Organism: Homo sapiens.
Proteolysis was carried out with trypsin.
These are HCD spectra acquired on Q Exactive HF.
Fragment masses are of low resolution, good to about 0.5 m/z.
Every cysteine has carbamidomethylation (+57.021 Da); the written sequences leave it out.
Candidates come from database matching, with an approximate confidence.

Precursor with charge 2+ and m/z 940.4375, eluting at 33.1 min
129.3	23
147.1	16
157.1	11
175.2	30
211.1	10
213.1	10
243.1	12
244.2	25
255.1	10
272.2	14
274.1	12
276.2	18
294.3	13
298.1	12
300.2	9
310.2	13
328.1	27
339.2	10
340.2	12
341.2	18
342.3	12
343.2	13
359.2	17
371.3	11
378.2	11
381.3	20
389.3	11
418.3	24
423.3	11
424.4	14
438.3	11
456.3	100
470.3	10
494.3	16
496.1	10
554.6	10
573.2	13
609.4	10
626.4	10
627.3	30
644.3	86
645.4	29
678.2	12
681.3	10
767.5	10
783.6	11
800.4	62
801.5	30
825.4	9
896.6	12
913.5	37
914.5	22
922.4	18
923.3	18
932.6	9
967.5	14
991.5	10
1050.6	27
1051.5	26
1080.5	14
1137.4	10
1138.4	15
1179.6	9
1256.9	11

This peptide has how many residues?
Length: 17 residues.

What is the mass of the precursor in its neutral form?
1878.860 Da [(m/z − 1.00728) × 2].

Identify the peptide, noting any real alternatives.
VGVDSDQEHLGVPENER (0.99)

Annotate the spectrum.
175.2 y(1), 418.3 y(3), 644.3 y(5), 800.4 y(7), 913.5 y(8), 1050.6 y(9), 1179.6 y(10), 157.1 b(2), 371.3 b(4), 573.2 b(6), 967.5 b(9), 1080.5 b(10), 1137.4 b(11), 626.4 y(5)-H2O, 627.3 y(5)-NH3, 343.2 a(4), 645.4 y(5) 13C, 801.5 y(7) 13C, 914.5 y(8) 13C